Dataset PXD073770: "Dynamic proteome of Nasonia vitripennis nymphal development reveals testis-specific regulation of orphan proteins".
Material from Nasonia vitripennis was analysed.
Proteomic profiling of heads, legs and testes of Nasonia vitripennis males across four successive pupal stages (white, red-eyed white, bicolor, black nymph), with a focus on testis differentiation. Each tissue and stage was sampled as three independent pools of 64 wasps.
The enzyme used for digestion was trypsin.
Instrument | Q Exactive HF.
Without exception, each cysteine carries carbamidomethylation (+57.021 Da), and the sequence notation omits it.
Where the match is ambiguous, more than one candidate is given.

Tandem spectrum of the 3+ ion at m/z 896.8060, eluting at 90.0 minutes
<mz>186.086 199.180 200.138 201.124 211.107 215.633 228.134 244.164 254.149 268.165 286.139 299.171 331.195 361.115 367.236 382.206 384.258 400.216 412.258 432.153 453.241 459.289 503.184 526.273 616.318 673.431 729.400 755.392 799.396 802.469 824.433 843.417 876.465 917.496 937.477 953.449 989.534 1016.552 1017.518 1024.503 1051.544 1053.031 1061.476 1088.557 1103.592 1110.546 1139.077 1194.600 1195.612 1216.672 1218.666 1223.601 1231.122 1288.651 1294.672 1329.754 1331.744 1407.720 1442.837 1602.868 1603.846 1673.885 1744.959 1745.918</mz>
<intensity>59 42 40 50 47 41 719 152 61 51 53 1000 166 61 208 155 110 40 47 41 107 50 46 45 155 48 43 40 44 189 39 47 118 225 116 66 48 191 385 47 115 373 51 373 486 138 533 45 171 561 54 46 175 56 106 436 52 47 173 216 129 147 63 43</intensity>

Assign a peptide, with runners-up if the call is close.
INALTAACEAACLILSVDETIKSPK, confident, 99%

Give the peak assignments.
* 186.086 = internal NA
* 200.138 = a2
* 201.124 = internal LS
* 211.107 = b2-NH3
* 228.134 = b2
* 244.164 = y2
* 299.171 = b3
* 331.195 = y3
* 361.115 = internal ACE
* 384.258 = a4
* 400.216 = internal NALT
* 412.258 = b4
* 432.153 = internal AACE
* 459.289 = y4
* 673.431 = y6
* 802.469 = y7
* 917.496 = y8
* 1016.552 = y9
* 1017.518 = y18^2+
* 1053.031 = y19^2+
* 1088.557 = y20^2+
* 1103.592 = y10
* 1139.077 = y21^2+
* 1195.612 = y22^2+
* 1216.672 = y11
* 1231.122 = y23^2+
* 1329.754 = y12
* 1442.837 = y13
* 1602.868 = y14
* 1673.885 = y15
* 1744.959 = y16

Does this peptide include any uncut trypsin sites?
Yes, 1; the enzyme did not cut after K22.

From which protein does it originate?
T-complex protein 1 subunit eta (A0A7M6UCQ1), residues 499 to 523.

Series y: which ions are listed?
y2, y3, y4, y6, y7, y8, y9, y10, y11, y12, y13, y14, y15, y16, y18, y19, y20, y21, y22 and y23.

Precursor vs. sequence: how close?
The calculated m/z is 896.8031, so the error is +3.3 ppm.